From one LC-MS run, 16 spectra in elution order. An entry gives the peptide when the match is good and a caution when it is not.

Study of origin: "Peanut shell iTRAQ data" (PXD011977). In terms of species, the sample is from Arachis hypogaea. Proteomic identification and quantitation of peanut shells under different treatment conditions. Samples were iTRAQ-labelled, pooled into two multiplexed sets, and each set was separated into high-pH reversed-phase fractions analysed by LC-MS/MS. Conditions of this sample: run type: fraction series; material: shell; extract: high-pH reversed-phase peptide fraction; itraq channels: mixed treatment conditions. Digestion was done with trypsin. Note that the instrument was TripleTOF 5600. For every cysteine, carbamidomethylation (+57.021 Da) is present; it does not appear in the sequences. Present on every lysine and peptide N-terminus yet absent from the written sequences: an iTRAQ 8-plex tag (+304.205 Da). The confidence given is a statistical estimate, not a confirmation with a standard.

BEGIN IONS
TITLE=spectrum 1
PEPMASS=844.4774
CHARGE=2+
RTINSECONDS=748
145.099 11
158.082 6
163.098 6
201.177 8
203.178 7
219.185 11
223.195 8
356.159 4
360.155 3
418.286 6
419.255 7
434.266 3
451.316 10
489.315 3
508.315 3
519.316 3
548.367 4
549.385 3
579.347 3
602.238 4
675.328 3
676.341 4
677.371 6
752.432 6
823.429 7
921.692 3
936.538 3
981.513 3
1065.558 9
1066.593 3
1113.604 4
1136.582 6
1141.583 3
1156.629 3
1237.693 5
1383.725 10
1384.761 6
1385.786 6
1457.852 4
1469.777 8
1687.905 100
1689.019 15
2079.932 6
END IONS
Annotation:
b1: 419.255
y1: 451.316
a2: 519.316
y4: 752.432
b4: 823.429
b6: 1065.558
b7: 1136.582
ID: NQEFIEATK 0.90

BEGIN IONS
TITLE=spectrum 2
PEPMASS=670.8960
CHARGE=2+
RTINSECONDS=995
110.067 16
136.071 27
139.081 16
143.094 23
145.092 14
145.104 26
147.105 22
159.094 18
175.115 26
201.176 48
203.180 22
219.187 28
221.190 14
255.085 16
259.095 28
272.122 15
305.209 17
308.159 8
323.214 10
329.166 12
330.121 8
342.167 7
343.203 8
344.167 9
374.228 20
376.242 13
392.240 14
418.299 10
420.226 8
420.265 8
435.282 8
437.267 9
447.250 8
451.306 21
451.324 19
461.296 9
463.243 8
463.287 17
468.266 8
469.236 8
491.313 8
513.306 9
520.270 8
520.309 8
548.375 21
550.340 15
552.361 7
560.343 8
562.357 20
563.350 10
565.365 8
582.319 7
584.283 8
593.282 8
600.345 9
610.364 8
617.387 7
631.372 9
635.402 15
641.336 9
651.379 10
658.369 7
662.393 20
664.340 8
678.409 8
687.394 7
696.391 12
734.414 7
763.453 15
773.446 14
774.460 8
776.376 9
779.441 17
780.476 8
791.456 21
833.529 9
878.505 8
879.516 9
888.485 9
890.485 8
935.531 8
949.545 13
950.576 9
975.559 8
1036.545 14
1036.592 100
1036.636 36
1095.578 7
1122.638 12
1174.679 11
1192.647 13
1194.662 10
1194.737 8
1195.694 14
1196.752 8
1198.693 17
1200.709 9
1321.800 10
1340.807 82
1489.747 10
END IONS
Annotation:
b1: 392.240
y3-17: 420.226
a2: 435.282
b2: 463.287
y4: 550.340
b3: 562.357
prec-17^2: 662.393
b5-18: 773.446
y6: 779.441
b5: 791.456
y7: 878.505
y7 iso1: 879.516
y8: 949.545
ID: SAVTQLYVR 0.90

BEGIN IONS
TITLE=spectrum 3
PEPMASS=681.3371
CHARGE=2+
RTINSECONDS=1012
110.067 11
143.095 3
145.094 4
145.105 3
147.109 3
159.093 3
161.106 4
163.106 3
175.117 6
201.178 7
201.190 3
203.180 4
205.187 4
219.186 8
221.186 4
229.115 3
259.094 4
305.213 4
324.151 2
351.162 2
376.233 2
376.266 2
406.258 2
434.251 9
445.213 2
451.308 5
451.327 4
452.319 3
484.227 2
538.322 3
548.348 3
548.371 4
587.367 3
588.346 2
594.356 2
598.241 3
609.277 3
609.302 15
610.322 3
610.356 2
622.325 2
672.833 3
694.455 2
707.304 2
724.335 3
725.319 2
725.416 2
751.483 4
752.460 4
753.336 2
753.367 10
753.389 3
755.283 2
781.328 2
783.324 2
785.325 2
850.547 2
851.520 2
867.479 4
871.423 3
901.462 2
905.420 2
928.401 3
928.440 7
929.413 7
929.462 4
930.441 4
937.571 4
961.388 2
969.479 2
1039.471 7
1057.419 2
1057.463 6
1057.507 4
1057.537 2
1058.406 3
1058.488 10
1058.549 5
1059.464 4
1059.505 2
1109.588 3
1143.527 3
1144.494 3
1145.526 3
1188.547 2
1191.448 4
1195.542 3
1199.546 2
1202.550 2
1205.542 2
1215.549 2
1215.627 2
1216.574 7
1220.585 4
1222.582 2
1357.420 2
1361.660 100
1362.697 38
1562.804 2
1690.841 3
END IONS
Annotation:
y1: 175.117
intact tag: 305.213
a1: 406.258
b1: 434.251
y5: 609.302
a3: 610.356
prec-17^2: 672.833
y6-17: 707.304
y6: 724.335
b4: 753.367
y8: 928.401
b6-18: 969.479
b7: 1058.488
prec: 1361.660
ID: EGFDFSAER 0.75; TTMDTGFER 0.10
More than one sequence is compatible with the scan.

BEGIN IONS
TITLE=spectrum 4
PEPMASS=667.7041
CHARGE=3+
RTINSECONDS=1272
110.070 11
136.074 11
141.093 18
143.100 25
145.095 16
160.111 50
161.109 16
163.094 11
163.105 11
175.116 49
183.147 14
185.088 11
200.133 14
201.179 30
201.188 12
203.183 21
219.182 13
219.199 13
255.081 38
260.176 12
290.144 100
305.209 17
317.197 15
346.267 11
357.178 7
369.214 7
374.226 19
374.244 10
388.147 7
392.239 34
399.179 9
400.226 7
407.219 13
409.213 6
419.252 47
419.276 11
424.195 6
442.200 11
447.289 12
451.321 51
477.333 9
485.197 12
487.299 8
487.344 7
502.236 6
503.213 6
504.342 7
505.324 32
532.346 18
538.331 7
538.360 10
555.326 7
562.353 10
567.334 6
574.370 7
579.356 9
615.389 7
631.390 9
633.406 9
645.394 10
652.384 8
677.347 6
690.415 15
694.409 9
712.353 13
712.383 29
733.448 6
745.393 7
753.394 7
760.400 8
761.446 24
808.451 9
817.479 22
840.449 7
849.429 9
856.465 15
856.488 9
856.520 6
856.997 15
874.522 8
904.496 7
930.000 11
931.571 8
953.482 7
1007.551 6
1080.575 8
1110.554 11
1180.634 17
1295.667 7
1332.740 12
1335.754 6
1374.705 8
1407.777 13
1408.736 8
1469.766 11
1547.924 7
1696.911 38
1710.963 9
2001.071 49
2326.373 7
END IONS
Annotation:
y1: 175.116
y2: 290.144
intact tag: 305.209
y3-17: 388.147
b1: 419.252
y4-17: 485.197
a2: 504.342
b2: 532.346
b3-18: 615.389
b4: 690.415
y6: 712.353
a5: 733.448
b5: 761.446
b13^2: 856.488
b6-18: 856.520
b13^2 iso1: 856.997
b6: 874.522
y9-17: 1110.554
y13: 1469.766
prec: 2001.071
ID: NITGALMQRPIPDDR 0.99

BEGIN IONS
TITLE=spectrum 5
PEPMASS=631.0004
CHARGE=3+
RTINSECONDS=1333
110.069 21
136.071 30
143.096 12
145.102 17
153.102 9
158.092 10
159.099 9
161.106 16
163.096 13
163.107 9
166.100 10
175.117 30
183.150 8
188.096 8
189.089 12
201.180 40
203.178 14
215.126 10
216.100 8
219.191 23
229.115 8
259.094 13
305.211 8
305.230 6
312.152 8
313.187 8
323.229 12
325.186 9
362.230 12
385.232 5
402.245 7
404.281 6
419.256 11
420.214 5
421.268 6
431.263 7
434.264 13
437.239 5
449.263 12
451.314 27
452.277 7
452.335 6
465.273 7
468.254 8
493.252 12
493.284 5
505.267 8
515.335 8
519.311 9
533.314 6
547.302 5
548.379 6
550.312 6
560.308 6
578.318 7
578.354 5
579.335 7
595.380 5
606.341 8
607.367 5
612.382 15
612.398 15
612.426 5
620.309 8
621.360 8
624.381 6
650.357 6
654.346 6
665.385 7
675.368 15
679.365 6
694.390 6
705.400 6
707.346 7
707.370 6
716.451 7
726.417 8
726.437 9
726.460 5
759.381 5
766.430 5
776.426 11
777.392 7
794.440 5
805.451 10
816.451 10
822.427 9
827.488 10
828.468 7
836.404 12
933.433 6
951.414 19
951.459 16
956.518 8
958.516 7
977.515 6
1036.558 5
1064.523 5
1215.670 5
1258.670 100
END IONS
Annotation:
y1-17: 158.092
y1: 175.117
intact tag: 305.211
b1: 362.230
y3: 402.245
a2: 421.268
b2-18: 431.263
b2: 449.263
y4: 515.335
a3: 550.312
b3-18: 560.308
b3: 578.318
y5: 612.382
b4: 707.346
y6: 726.417
y7: 827.488
b5: 836.404
b6: 951.414
b7: 1064.523
ID: GSEEEDITNPINLR 0.99

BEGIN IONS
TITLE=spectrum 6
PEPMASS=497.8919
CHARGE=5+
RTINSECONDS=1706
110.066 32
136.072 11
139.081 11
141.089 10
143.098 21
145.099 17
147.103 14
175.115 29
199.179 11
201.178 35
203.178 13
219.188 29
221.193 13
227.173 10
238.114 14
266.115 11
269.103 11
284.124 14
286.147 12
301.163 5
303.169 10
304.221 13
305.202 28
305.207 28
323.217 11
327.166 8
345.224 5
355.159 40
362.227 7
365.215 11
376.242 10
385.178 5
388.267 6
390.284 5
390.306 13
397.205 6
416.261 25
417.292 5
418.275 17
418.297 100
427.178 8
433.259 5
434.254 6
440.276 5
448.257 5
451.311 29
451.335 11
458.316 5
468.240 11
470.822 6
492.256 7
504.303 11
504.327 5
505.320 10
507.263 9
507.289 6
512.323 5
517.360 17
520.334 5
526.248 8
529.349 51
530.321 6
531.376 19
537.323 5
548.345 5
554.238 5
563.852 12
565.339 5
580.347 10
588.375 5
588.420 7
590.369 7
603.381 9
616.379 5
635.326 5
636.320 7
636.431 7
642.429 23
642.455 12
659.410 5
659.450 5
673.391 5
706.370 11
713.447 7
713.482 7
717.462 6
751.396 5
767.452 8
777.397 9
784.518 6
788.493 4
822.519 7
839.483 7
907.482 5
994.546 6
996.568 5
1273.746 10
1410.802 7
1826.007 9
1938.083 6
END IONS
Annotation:
y5^3: 376.242
a1: 390.306
b1: 418.297
y1: 451.311
y3^2: 470.822
b2: 531.376
y5^2: 563.852
b3: 659.450
ID: ILQVADMHFADGKK 0.90

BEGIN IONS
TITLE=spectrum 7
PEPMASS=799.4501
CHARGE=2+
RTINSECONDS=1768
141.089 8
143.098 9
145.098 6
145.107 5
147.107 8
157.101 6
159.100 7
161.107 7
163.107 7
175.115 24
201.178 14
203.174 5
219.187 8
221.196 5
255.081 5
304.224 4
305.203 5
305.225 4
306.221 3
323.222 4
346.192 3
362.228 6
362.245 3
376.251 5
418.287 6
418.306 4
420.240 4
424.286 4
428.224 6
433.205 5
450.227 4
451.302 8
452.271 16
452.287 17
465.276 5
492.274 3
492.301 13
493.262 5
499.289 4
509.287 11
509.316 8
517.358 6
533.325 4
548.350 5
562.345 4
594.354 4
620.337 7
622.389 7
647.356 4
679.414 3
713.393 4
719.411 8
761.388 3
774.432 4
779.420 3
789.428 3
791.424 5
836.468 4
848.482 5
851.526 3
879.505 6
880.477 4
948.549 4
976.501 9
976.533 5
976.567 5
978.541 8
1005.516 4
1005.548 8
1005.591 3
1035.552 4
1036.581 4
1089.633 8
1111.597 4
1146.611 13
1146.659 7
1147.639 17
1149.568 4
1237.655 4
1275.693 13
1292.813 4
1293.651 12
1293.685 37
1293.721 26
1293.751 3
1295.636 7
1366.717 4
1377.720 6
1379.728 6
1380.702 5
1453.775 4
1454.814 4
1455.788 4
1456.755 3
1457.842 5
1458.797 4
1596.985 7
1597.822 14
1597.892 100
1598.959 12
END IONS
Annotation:
a1: 424.286
y4-17: 433.205
y4: 450.227
b1: 452.287
y6: 620.337
b3: 622.389
b4: 679.414
y7: 719.411
b6: 879.505
y10: 976.501
b7: 978.541
y12: 1146.611
prec: 1597.892
ID: FGLGAEVGISTSR 0.90

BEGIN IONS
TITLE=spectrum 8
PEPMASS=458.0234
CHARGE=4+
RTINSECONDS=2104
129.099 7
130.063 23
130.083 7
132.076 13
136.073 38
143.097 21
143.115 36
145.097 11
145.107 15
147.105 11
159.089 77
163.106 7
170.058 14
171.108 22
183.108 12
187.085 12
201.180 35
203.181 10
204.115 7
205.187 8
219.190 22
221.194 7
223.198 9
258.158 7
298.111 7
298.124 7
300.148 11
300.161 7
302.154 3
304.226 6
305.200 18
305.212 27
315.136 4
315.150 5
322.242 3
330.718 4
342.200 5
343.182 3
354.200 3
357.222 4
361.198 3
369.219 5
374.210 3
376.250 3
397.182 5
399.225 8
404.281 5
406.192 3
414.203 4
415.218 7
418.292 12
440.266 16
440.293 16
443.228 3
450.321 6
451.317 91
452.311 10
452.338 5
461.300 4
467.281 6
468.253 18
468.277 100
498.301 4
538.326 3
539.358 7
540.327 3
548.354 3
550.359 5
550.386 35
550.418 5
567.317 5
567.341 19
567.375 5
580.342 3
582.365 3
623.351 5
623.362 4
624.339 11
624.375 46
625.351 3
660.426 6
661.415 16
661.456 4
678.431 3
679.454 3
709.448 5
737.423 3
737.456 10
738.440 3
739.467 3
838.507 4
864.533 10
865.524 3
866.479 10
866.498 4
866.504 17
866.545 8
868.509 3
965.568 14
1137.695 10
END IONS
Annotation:
Imm-Y: 136.073
intact tag: 305.212
VGIE internal: 399.225
y1: 451.317
b1: 468.277
a2: 539.358
y2: 550.386
b2: 567.341
y8-17^2: 623.362
b3: 624.375
y3-17: 661.415
b4: 737.456
a5: 838.507
y4: 864.533
b5: 866.498
b6: 965.568
ID: YVGIEVWQVK 0.99

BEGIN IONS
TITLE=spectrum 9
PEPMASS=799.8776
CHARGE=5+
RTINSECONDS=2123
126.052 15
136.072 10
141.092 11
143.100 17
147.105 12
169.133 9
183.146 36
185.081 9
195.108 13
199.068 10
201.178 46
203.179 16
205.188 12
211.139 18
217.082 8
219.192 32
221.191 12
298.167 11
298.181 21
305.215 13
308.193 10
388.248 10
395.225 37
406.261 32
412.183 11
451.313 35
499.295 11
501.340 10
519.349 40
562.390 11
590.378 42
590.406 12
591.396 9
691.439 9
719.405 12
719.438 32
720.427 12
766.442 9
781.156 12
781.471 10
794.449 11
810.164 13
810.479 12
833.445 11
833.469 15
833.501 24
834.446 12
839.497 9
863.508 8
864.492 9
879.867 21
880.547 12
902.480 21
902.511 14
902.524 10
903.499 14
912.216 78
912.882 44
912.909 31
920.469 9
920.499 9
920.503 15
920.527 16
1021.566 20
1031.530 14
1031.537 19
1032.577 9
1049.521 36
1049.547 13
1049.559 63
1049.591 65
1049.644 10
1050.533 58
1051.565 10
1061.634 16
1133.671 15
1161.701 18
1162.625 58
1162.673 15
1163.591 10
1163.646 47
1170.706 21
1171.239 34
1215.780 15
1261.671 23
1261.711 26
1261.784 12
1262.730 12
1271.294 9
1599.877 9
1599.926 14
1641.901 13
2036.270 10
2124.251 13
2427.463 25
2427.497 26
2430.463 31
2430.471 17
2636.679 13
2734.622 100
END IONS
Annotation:
intact tag: 305.215
b1: 406.261
PGQE internal: 412.183
y1: 451.313
b2-18: 501.340
b2: 519.349
a3: 562.390
b3: 590.378
b4: 719.438
b5: 833.469
y18^3: 879.867
b6-18: 902.480
y19^3: 912.216
b6: 920.499
b7-18: 1031.530
b7: 1049.547
y15-18^2: 1161.701
b8: 1162.625
y15^2: 1170.706
b9: 1261.711
y17-18^2: 1261.784
y16: 2427.463
y19: 2734.622
ID: TLAENSELVPPLSPGQEIIRPIENPIKK 0.90

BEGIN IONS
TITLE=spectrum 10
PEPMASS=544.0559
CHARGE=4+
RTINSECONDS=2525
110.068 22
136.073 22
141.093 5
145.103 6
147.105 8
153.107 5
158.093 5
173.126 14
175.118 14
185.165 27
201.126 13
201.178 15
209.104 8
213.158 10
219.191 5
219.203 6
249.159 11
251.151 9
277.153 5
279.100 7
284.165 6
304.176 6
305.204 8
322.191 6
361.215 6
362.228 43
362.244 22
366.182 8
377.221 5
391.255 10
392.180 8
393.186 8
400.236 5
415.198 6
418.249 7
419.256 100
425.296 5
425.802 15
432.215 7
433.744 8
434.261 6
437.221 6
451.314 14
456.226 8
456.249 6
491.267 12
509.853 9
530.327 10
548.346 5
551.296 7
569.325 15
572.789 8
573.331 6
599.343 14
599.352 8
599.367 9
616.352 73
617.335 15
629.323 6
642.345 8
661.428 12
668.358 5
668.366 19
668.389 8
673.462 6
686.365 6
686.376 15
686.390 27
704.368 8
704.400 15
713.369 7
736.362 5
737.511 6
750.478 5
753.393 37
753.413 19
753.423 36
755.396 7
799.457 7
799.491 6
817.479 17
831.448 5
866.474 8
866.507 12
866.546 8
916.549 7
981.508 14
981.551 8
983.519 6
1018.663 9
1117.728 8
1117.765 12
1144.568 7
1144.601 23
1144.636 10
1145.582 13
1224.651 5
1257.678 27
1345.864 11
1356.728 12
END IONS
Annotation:
Imm-H: 110.068
Imm-Y: 136.073
y1-17: 158.093
y1: 175.118
LV-28 internal: 185.165
HA internal: 209.104
LV internal: 213.158
IY-28 internal: 249.159
IH internal: 251.151
IY internal: 277.153
b1: 362.228
a2: 391.255
IYD internal: 392.180
y3-17: 415.198
b2: 419.256
y3: 432.215
y7^2: 433.744
y8^2: 491.267
y9^2: 572.789
b4-18: 599.343
y5: 616.352
y10^2: 629.323
b5-18: 686.376
b5: 704.400
y6-17: 736.362
y6: 753.393
b6-18: 799.457
b6: 817.479
y7: 866.474
b7: 916.549
y8: 981.508
y9: 1144.568
y10: 1257.678
y11: 1356.728
ID: GGPTSLVIYDIHALQER 0.99

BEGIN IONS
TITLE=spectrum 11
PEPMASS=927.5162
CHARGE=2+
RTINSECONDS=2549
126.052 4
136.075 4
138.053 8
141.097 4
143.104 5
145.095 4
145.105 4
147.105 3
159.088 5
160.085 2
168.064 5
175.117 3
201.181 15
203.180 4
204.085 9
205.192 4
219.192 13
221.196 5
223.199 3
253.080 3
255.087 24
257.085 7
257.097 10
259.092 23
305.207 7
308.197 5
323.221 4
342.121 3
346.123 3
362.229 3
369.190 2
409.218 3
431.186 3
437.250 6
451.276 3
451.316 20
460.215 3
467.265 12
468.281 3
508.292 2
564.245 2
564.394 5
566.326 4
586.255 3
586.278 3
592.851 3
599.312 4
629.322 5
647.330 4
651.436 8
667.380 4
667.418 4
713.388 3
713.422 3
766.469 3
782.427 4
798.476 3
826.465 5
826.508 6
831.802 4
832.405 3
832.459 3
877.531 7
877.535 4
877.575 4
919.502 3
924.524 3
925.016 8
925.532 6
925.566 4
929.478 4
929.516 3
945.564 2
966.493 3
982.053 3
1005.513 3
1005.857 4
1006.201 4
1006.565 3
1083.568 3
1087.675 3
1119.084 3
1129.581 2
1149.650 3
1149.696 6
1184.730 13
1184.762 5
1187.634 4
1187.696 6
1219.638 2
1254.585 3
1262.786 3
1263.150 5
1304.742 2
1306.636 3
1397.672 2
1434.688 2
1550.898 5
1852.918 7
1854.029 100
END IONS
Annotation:
b1: 362.229
y1: 451.316
b3: 566.326
y3: 667.380
b4: 713.388
y4: 782.427
a5: 798.476
b5: 826.465
b6: 925.532
y5: 929.478
b8: 1187.634
ID: GFGFIVFDSEK 0.90

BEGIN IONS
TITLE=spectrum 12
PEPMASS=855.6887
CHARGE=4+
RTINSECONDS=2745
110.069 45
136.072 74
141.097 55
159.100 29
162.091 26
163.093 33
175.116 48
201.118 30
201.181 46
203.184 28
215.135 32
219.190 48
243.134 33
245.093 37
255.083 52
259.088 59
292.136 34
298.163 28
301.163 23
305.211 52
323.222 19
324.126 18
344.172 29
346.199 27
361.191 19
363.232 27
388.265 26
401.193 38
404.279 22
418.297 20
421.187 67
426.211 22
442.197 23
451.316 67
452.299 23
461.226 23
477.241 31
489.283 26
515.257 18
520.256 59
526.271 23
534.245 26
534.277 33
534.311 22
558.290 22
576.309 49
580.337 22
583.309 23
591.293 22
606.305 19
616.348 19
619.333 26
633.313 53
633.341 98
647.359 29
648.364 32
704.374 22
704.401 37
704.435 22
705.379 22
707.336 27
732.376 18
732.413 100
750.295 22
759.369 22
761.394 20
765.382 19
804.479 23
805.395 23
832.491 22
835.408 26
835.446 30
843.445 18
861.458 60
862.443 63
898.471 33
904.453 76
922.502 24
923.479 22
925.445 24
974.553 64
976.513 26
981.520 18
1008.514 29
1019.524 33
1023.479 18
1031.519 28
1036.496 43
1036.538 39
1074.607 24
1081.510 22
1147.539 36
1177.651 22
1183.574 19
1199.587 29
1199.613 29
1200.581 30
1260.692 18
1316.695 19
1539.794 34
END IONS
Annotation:
Imm-H: 110.069
y1: 175.116
intact tag: 305.211
PGHE internal: 421.187
y4: 489.283
PGHEV internal: 520.256
b2: 534.277
y5-18: 558.290
y5: 576.309
y6: 633.341
b3: 647.359
b4: 704.401
y7: 732.413
y8-18: 843.445
y8: 861.458
y16^2: 862.443
b6-18: 904.453
a7: 1008.514
b7: 1036.496
y22-18^2: 1183.574
b8: 1199.587
b8 iso1: 1200.581
ID: NDLGMSNYPM[Oxidation]VPGHEVVGEVLEVGSNVTR 0.85

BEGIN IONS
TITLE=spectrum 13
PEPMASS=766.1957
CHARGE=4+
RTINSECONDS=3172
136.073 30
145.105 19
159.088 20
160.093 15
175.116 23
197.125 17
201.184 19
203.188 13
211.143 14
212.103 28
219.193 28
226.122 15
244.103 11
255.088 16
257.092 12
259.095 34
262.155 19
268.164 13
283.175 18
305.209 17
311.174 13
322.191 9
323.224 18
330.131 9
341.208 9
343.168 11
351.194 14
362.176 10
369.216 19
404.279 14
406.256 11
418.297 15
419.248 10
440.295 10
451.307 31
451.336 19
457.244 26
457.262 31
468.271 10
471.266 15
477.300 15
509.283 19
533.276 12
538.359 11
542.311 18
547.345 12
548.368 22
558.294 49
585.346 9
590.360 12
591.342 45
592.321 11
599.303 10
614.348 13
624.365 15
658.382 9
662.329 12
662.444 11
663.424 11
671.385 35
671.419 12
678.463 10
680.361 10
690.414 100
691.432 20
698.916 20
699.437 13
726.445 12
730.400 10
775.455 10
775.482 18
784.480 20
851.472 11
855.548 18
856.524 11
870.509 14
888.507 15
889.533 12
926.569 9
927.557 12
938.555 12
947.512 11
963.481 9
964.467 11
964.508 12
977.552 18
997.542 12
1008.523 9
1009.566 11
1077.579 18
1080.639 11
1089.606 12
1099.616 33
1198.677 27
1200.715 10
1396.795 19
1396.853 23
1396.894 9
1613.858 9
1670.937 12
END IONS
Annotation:
Imm-Y: 136.073
y1: 175.116
PVA internal: 268.164
NVP internal: 311.174
y3-17: 343.168
PVAT internal: 369.216
b1: 406.256
y8-18^2: 419.248
y4: 457.244
b2: 477.300
y5: 558.294
b3: 591.342
y6: 671.385
b4: 690.414
y7: 784.480
b6-18: 870.509
b6: 888.507
y10: 1089.606
b8: 1099.616
b9: 1198.677
y13: 1396.795
ID: TANVPTPNVPVATVPPLYAALLTPQGR 0.99

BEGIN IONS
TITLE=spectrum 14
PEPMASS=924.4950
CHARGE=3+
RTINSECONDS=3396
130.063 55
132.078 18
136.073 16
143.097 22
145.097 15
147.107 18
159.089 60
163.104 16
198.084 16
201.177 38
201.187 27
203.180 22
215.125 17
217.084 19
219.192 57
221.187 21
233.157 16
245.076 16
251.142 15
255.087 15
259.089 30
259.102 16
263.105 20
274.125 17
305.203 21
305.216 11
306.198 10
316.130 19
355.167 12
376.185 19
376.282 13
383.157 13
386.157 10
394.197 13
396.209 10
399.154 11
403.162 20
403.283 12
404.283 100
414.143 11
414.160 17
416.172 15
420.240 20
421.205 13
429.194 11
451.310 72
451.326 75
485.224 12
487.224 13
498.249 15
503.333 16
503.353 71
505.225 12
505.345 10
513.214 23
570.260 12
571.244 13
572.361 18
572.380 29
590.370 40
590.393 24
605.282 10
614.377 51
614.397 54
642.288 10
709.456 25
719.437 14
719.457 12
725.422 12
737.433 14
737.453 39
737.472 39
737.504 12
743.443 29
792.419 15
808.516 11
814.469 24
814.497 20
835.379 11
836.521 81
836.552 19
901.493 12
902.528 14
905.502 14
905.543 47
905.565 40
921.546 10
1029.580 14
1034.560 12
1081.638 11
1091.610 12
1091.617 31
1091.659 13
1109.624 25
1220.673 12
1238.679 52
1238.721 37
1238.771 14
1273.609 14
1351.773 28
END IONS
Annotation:
Imm-Y: 136.073
intact tag: 305.216
a1: 376.282
SWE internal: 403.162
b1: 404.283
y1: 451.310
b2: 503.353
b3-18: 572.380
b3: 590.393
y2: 614.377
a4: 709.456
b4-18: 719.437
y3-18: 725.422
b4: 737.453
y4: 814.469
b5: 836.521
y5: 901.493
b6-18: 905.543
a7: 1081.638
b7-18: 1091.617
b7: 1109.624
b8-18: 1220.673
b8: 1238.679
y8: 1273.609
b9: 1351.773
ID: VVSFVSWELFDEQSAEYK 0.99

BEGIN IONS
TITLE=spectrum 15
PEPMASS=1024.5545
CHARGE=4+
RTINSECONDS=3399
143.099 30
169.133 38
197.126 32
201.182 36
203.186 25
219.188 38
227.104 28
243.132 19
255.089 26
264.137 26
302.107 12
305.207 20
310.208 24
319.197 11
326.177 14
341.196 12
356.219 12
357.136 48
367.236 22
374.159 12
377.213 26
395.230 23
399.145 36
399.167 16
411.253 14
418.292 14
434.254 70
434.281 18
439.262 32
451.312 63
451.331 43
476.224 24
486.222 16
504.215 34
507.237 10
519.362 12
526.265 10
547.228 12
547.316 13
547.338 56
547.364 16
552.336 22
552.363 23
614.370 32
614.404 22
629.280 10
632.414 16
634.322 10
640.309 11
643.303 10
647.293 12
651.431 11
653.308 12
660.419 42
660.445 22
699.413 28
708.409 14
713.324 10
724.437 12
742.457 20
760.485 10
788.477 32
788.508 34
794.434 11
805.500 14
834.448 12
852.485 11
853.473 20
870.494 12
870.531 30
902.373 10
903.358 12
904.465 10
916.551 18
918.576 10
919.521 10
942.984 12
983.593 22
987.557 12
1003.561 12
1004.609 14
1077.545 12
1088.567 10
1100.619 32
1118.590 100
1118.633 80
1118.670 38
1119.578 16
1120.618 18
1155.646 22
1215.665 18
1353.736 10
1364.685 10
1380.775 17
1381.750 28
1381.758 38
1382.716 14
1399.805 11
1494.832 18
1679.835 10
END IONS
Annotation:
LEL internal: 356.219
PPSI internal: 395.230
b1: 434.254
y1: 451.312
b2: 547.338
PVLEL internal: 552.336
y2: 614.370
y8-17^2: 634.322
b3: 660.419
a4: 760.485
b4: 788.477
y4-18: 852.485
y4-17: 853.473
y4: 870.494
b5: 916.551
y14^2: 942.984
y5: 983.593
b6: 1003.561
b7: 1118.590
y7: 1155.646
b8: 1215.665
y9-17: 1364.685
y9: 1381.750
b10-17: 1382.716
b11-18: 1494.832
ID: EILQQSDPPSIPVLELFPSGDFPEGDIQQYK 0.99

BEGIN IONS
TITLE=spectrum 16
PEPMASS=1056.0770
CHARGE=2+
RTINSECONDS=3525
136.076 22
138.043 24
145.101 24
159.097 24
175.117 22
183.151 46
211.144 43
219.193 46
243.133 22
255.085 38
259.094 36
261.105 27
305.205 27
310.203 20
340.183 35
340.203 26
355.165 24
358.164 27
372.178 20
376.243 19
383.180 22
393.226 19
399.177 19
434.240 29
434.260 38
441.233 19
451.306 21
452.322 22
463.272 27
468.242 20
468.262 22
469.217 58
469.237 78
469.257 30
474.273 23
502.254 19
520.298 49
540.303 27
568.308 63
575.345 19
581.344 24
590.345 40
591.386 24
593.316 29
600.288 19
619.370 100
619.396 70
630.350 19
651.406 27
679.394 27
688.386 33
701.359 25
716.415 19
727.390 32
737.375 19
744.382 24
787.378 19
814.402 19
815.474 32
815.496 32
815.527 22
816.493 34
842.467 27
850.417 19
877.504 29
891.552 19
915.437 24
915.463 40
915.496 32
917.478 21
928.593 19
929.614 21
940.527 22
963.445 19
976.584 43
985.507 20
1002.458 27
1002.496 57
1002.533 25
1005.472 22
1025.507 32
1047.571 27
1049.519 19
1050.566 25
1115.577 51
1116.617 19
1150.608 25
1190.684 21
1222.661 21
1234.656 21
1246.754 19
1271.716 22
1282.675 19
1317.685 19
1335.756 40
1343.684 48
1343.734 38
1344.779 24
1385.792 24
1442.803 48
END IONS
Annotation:
y1: 175.117
b1: 434.260
b3: 590.345
b4: 727.390
y7: 877.504
y8: 976.584
prec-17^2: 1047.571
b8: 1234.656
b9-18: 1317.685
ID: EGVHNFFVTFIEVLR 0.90